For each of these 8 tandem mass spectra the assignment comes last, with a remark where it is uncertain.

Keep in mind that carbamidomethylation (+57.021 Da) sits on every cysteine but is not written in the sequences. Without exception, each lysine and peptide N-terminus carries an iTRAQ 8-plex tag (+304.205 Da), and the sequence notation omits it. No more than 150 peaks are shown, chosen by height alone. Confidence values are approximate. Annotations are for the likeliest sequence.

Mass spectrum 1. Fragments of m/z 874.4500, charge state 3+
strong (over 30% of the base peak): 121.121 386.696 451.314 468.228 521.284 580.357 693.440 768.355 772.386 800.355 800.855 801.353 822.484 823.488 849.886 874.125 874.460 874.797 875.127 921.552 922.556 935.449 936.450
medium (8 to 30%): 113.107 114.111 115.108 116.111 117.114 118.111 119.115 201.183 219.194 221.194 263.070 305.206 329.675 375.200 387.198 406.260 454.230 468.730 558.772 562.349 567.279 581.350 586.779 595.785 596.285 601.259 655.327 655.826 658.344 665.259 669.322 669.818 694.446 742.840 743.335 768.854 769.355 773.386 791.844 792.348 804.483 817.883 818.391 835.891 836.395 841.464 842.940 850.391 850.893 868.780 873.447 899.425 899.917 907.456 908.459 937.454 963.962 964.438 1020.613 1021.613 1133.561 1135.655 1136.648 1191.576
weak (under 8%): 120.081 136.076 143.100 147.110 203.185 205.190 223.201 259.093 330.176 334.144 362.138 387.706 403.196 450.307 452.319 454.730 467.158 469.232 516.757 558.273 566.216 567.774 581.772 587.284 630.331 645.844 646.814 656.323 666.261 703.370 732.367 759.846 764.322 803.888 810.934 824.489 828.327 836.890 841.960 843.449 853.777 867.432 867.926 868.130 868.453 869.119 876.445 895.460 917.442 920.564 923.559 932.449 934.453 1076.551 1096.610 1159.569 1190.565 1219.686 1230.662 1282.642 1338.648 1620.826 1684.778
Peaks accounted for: y1 (451.314) | y2 (580.357) | y3 (693.440) | y4 (822.484) | y5 (921.552) | y6 (1020.613) | y7 (1135.655) | y12(2+) (842.940) | b1 (406.260) | b2 (521.284) | b3 (658.344) | b3(2+) (329.675) | b4 (772.386) | b4(2+) (386.696) | b5 (935.449) | b5(2+) (468.228) | b6(2+) (516.757) | b7 (1133.561) | b7(2+) (567.279) | b8 (1190.565) | b8(2+) (595.785) | b9(2+) (669.322) | b10(2+) (742.840) | b11(2+) (800.355) | b12(2+) (849.886) | b13(2+) (899.425) | y2-H2O (562.349) | y4-H2O (804.483) | y12-CH4SO(2+) (810.934) | b5-H2O (917.442) | b7-H2O(2+) (558.273) | b7-NH3(2+) (558.772) | b8-H2O(2+) (586.779) | b11-NH3(2+) (791.844) | a5 (907.456) | M(ox)D internal (263.070) | M(ox)DV internal (362.138) | PTGF internal (403.196) | GFM(ox)D internal (467.158) | PTGFM(ox)D internal (665.259) | imm. Y (136.076) | tag reporter (113.107) | tag reporter (114.111) | tag reporter (115.108) | tag reporter (116.111) | tag reporter (117.114) | tag reporter (118.111) | tag reporter (119.115) | tag reporter (121.121) | b3(2+) 13C (330.176) | b4(2+) 13C (387.198) | y1 13C (452.319) | b5(2+) 13C (468.730) | b5(2+) 13C2 (469.232) | b8-H2O(2+) 13C (587.284) | b8(2+) 13C (596.285) | PTGFM(ox)D internal 13C (666.261) | b9(2+) 13C (669.818) | y3 13C (694.446) | b10(2+) 13C (743.335) | b4 13C (773.386) | b11-NH3(2+) 13C (792.348) | b11(2+) 13C (800.855) | b11(2+) 13C2 (801.353) | y4 13C (823.488) | y4 13C2 (824.489) | y12(2+) 13C (843.449) | b12(2+) 13C (850.391) | b12(2+) 13C2 (850.893) | a5 13C (908.459) | y5 13C (922.556) | y5 13C2 (923.559) | b5 13C (936.450) | b5 13C2 (937.454) | y6 13C (1021.613) | b8 13C (1191.576)
Possible peptides:
- TDHNYPTGFM(ox)DVVELEK at M+2 [firm]
Elemental formula: C102[13C]14H179N27[15N]2O37S; Backbone bonds with an ion: 16 of 16

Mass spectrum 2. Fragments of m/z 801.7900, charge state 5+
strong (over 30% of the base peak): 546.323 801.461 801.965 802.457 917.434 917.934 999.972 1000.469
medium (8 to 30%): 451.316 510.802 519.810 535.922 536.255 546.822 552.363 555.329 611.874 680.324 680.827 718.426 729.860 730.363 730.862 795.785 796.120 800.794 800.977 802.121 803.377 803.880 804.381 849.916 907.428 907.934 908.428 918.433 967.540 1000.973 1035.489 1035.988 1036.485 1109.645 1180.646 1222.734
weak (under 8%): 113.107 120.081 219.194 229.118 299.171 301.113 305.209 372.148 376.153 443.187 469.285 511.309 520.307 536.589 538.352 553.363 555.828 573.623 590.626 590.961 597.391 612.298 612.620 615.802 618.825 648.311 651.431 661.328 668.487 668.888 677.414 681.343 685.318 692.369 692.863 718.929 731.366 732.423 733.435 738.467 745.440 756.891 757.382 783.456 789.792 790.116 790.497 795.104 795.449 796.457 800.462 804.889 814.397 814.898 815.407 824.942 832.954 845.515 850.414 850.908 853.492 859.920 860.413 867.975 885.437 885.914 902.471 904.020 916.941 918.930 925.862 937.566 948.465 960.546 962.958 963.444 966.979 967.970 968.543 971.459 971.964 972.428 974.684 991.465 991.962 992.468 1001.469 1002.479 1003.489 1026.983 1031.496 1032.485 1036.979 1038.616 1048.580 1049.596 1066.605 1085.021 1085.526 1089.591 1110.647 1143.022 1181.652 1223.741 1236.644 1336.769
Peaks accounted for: y1 (451.316) | y2 (538.352) | y4 (732.423) | y5 (845.515) | y6 (960.546) | y7 (1089.591) | y8 (1236.644) | y8(2+) (618.825) | y9(2+) (692.369) | y10(2+) (756.891) | y11(2+) (814.397) | y12(2+) (849.916) | y13(2+) (907.428) | y14(2+) (971.459) | y15(2+) (999.972) | y16(2+) (1035.489) | y17(2+) (1085.021) | b5 (948.465) | b9(2+) (615.802) | b10(2+) (680.324) | b11(2+) (729.860) | b13(2+) (859.920) | b14(2+) (917.434) | b15(2+) (966.979) | y14-NH3(2+) (962.958) | y15-NH3(2+) (991.465) | y16-NH3(2+) (1026.983) | GQD internal (301.113) | AGQD internal (372.148) | EVM(ox) internal (376.153) | tag reporter (113.107) | b10(2+) 13C (680.827) | b11(2+) 13C (730.363) | b11(2+) 13C2 (730.862) | b11(2+) 13C3 (731.366) | y11(2+) 13C (814.898) | y11(2+) 13C2 (815.407) | y12(2+) 13C (850.414) | y12(2+) 13C2 (850.908) | y13(2+) 13C (907.934) | y13(2+) 13C2 (908.428) | b14(2+) 13C (917.934) | b14(2+) 13C2 (918.433) | b14(2+) 13C3 (918.930) | y14(2+) 13C (971.964) | y15-NH3(2+) 13C (991.962) | y15-NH3(2+) 13C2 (992.468) | y15(2+) 13C (1000.469) | y15(2+) 13C2 (1000.973) | y15(2+) 13C3 (1001.469) | y16(2+) 13C (1035.988) | y16(2+) 13C2 (1036.485) | y16(2+) 13C3 (1036.979) | y17(2+) 13C (1085.526)
Possible peptides:
- YLDDHPGGAEVM(ox)LDVAGQDADEFFEDIGHSK at M+3 [firm]
Elemental formula: C161[13C]14H261N43[15N]2O60S; Backbone bonds with an ion: 21 of 30

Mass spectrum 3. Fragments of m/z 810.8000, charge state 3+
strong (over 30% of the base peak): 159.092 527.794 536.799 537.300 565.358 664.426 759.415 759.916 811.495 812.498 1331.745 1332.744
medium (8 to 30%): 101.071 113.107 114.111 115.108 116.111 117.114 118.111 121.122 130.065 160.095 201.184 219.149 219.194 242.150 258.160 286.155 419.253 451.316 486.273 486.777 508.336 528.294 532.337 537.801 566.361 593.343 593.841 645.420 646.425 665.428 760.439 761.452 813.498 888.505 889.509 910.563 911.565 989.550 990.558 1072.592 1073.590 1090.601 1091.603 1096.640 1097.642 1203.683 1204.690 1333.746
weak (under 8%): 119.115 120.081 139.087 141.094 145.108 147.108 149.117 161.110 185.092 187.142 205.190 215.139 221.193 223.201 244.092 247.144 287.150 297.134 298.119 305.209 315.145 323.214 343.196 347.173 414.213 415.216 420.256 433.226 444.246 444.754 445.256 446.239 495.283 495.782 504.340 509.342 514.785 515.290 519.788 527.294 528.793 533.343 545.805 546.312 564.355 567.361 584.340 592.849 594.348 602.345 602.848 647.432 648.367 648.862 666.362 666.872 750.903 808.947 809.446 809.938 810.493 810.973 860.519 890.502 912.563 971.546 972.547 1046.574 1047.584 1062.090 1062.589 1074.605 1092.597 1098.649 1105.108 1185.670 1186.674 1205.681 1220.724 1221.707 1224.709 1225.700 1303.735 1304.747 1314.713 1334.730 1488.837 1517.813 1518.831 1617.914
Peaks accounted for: y1 (451.316) | y2 (508.336) | y3 (565.358) | y4 (664.426) | y6 (910.563) | y7 (1096.640) | y8 (1224.709) | b1 (419.253) | b2 (532.337) | b3 (645.420) | b5 (888.505) | b6 (989.550) | b7 (1090.601) | b8 (1203.683) | b9 (1331.745) | b10 (1517.813) | b6-H2O (971.546) | b7-H2O (1072.592) | b8-H2O (1185.670) | b9-NH3 (1314.713) | a2 (504.340) | TL-CO internal (187.142) | TL internal (215.139) | VF-CO internal (219.149) | LQ internal (242.150) | DQ internal (244.092) | VF internal (247.144) | WV-CO internal (258.160) | WV internal (286.155) | QW-CO internal (287.150) | QW internal (315.145) | TLQ internal (343.196) | QWV internal (414.213) | QTTL internal (444.246) | LQWV internal (527.294) | imm. Q (101.071) | imm. W (159.092) | intact tag (305.209) | tag reporter (113.107) | tag reporter (114.111) | tag reporter (115.108) | tag reporter (116.111) | tag reporter (117.114) | tag reporter (118.111) | tag reporter (119.115) | tag reporter (121.122) | imm. W 13C (160.095) | QWV internal 13C (415.216) | b1 13C (420.256) | y2 13C (509.342) | LQWV internal 13C (528.294) | b2 13C (533.343) | y3 13C (566.361) | y3 13C2 (567.361) | b3 13C (646.425) | b3 13C2 (647.432) | y4 13C (665.428) | b5 13C (889.509) | y6 13C (911.565) | y6 13C2 (912.563) | b6-H2O 13C (972.547) | b6 13C (990.558) | b7-H2O 13C (1073.590) | b7 13C (1091.603) | b7 13C2 (1092.597) | y7 13C (1097.642) | y7 13C2 (1098.649) | b8-H2O 13C (1186.674) | b8 13C (1204.690) | b9 13C (1332.744) | b9 13C2 (1333.746)
Possible peptides:
- NIIDQTTLQWVFVGGK at M+3 [firm]
Elemental formula: C98[13C]14H179N27[15N]2O30; Backbone bonds with an ion: 13 of 15

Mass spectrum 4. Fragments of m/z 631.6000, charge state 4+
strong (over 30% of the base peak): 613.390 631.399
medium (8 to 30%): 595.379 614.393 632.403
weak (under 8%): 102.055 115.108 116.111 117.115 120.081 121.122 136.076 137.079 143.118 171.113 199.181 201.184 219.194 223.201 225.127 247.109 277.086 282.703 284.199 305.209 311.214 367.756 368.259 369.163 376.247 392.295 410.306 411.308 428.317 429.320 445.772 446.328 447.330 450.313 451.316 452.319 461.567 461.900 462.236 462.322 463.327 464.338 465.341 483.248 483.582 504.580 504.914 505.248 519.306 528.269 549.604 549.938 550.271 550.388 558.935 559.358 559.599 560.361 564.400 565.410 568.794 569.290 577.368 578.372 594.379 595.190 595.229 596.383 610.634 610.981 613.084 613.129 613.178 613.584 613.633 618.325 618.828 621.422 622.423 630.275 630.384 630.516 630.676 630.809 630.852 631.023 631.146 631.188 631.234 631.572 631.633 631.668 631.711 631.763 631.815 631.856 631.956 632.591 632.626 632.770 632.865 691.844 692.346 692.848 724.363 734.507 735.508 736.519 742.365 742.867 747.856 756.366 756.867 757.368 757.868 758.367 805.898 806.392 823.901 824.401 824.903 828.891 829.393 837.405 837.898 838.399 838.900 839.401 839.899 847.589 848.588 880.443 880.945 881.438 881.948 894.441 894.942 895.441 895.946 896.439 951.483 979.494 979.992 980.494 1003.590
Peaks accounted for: y1 (451.316) | y2 (564.400) | y2(2+) (282.703) | y3 (621.422) | y3(2+) (311.214) | y4 (734.507) | y4(2+) (367.756) | y5 (847.589) | b1 (376.247) | b8(2+) (568.794) | b9(2+) (618.325) | b10(2+) (691.844) | b11(2+) (756.366) | b12(2+) (837.898) | b13(2+) (894.441) | b15(2+) (979.494) | b11-NH3(2+) (747.856) | b12-H2O(2+) (828.891) | LIG internal (284.199) | imm. E (102.055) | imm. Y (136.076) | tag reporter (115.108) | tag reporter (116.111) | tag reporter (117.115) | tag reporter (121.122) | imm. Y 13C (137.079) | y4(2+) 13C (368.259) | y1 13C (452.319) | b9(2+) 13C (618.828) | y3 13C (622.423) | b10(2+) 13C (692.346) | b10(2+) 13C2 (692.848) | y4 13C (735.508) | b11(2+) 13C (756.867) | b11(2+) 13C2 (757.368) | b11(2+) 13C3 (757.868) | b12-H2O(2+) 13C (829.393) | b12(2+) 13C (838.399) | b12(2+) 13C2 (838.900) | b12(2+) 13C3 (839.401) | y5 13C (848.588) | b13(2+) 13C (894.942) | b13(2+) 13C2 (895.441) | b13(2+) 13C3 (895.946) | b15(2+) 13C (979.992) | b15(2+) 13C2 (980.494)
Possible peptides:
- AAFFGHSNVM(ox)EYLIGLK at M+2 [firm]
Elemental formula: C103[13C]14H181N27[15N]2O30S; Backbone bonds with an ion: 10 of 16

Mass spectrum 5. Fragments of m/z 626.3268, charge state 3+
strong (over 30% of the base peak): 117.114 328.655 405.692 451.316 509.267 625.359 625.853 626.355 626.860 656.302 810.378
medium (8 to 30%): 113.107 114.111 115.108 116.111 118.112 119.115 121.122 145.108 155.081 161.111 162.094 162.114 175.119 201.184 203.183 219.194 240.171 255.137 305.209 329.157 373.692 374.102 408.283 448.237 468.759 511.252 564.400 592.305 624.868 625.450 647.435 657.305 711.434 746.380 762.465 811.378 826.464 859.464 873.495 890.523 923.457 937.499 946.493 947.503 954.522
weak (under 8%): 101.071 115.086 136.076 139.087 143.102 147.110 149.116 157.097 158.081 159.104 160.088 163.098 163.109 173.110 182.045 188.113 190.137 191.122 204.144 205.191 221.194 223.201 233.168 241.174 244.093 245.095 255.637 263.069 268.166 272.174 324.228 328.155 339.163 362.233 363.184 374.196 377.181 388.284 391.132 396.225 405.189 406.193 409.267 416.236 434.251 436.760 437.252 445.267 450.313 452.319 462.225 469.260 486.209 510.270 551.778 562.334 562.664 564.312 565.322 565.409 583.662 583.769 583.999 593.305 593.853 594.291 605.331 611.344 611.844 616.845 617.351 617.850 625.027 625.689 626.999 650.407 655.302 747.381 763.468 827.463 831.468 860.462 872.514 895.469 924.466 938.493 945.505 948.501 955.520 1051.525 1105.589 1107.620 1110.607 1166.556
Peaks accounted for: y1 (451.316) | y2 (564.400) | y3 (711.434) | y4 (826.464) | y5 (954.522) | y8(2+) (611.344) | b1 (362.233) | b3 (656.302) | b5 (810.378) | b6 (923.457) | b7 (1051.525) | b8 (1166.556) | y3-CH4SO (647.435) | y4-CH4SO (762.465) | y5-CH4SO (890.523) | y5-NH3 (937.499) | y5-H2O(2+) (468.759) | a6 (895.469) | PGI internal (268.166) | PGIQ internal (396.225) | PGIQD internal (511.252) | imm. Q (101.071) | intact tag (305.209) | tag reporter (113.107) | tag reporter (114.111) | tag reporter (115.108) | tag reporter (116.111) | tag reporter (117.114) | tag reporter (118.112) | tag reporter (119.115) | tag reporter (121.122) | y1 13C (452.319) | y5-H2O(2+) 13C (469.260) | b3 13C (657.305) | y4-CH4SO 13C (763.468) | b5 13C (811.378) | y4 13C (827.463) | b6 13C (924.466) | y5 13C (955.520)
Possible peptides:
- GMM(diox)PGIQDM(ox)LK [tentative]
- GM(diox)MPGIQDM(ox)LK [speculative]
The peaks do not settle the modification site.

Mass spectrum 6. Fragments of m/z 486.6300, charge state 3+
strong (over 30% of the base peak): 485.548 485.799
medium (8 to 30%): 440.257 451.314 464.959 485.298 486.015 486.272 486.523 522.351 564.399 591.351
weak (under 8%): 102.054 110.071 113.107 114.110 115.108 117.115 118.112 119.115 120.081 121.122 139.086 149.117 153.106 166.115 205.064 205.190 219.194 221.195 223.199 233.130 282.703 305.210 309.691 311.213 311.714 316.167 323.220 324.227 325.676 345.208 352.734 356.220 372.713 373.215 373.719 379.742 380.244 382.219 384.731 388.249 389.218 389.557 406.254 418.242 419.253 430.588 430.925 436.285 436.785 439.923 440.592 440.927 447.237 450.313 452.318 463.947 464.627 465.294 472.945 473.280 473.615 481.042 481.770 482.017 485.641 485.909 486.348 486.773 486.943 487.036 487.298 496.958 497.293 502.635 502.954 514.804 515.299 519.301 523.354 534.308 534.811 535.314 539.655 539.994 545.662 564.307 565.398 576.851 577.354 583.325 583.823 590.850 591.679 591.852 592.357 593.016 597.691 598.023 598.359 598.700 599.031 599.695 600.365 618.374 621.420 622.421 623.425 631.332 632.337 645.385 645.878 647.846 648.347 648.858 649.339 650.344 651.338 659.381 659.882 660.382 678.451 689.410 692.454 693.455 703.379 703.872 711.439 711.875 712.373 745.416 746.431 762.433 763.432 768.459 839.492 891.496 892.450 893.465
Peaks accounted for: y1 (451.314) | y2 (564.399) | y2(2+) (282.703) | y3 (711.439) | y3(2+) (356.220) | y4 (768.459) | y4(2+) (384.731) | y5 (839.492) | b2 (519.301) | b3 (618.374) | b4 (689.410) | b5 (746.431) | b6 (893.465) | y4-CH4SO(2+) (352.734) | b3-H2O (600.365) | p-CH4SO(3+) (464.959) | intact tag (305.210) | tag reporter (113.107) | tag reporter (114.110) | tag reporter (115.108) | tag reporter (117.115) | tag reporter (118.112) | tag reporter (119.115) | tag reporter (121.122) | y1 13C (452.318) | p-CH4SO(3+) 13C (465.294) | y2 13C (565.398)
Possible peptides:
- VDVAGM(ox)IK at M+1 [firm]
Elemental formula: C50[13C]14H113N15[15N]2O18S; Backbone bonds with an ion: 6 of 7

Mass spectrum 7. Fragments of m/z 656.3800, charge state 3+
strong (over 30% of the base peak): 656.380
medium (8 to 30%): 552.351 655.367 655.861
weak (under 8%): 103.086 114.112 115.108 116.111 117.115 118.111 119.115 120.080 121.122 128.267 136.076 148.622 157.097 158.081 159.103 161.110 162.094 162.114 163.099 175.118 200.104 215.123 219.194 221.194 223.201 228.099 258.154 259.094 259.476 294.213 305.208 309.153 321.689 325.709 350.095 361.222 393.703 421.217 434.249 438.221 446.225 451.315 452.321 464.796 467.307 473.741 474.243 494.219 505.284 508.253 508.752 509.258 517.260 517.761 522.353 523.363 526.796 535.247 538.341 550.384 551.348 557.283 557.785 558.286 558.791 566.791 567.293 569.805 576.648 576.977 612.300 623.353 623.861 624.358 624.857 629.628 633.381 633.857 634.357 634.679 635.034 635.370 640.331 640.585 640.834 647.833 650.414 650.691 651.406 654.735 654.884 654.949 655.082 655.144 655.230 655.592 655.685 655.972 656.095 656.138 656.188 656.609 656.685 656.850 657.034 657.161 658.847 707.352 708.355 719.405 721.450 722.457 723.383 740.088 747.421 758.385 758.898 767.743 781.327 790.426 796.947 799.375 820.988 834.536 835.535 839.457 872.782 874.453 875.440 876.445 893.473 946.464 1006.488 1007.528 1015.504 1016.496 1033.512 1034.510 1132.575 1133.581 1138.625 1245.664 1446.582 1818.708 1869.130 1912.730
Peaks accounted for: y1 (451.315) | y2 (522.353) | y3 (650.414) | y3(2+) (325.709) | y4 (721.450) | y4(2+) (361.222) | y5 (834.536) | y6(2+) (467.307) | b1 (434.249) | b4 (707.352) | b6 (875.440) | b7 (946.464) | b8 (1033.512) | b9 (1132.575) | b10 (1245.664) | y3-NH3 (633.381) | b8-H2O (1015.504) | tag reporter (114.112) | tag reporter (115.108) | tag reporter (116.111) | tag reporter (117.115) | tag reporter (118.111) | tag reporter (119.115) | tag reporter (121.122) | y1 13C (452.321) | b4 13C (708.355) | y4 13C (722.457) | y5 13C (835.535) | b6 13C (876.445) | b8 13C (1034.510) | b9 13C (1133.581)
Possible peptides:
- EGDTPAASVIAQAK at M+1 [firm]
Elemental formula: C71[13C]14H144N22[15N]2O28; Backbone bonds with an ion: 10 of 13

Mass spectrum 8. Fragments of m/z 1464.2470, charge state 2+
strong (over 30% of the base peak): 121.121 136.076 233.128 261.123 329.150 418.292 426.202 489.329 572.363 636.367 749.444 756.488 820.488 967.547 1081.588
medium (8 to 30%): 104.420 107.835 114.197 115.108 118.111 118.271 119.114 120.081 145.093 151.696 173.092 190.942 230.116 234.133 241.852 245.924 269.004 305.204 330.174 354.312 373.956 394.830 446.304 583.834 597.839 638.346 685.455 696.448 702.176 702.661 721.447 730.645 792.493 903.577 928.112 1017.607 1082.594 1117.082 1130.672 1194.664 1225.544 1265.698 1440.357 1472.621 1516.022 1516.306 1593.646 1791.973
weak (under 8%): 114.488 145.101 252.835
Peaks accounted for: y2 (329.150) | y3 (426.202) | b1 (418.292) | b2 (489.329) | b3 (636.367) | b4 (749.444) | b5 (820.488) | b6 (967.547) | b8 (1081.588) | b9 (1194.664) | b10 (1265.698) | b3-CH4SO (572.363) | b5-CH4SO (756.488) | b9-CH4SO (1130.672) | a4 (721.447) | AT internal (173.092) | M(ox)L-CO internal (233.128) | M(ox)L internal (261.123) | imm. Y (136.076) | tag reporter (115.108) | tag reporter (118.111) | tag reporter (119.114) | tag reporter (121.121) | M(ox)L-CO internal 13C (234.133) | b8 13C (1082.594)
Possible peptides:
- LAM(ox)LAFGGIATQTALGEATQSFPYF at M+2 [tentative]
- LAM(ox)LAFGGIATQTALGEATQ(deam)SFPYF at M+1 [speculative]
- LAM(ox)LAFGGIATQ(deam)TALGEATQSFPYF at M+1 [speculative]
Either deamidation, or the instrument picked a heavier isotope.

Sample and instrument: This one is from Phaeodactylum tricornutum. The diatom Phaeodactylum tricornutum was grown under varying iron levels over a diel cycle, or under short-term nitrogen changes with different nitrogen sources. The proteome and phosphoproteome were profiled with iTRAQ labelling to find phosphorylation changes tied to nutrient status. Enzyme: trypsin. The spectra were recorded on LTQ Orbitrap Velos.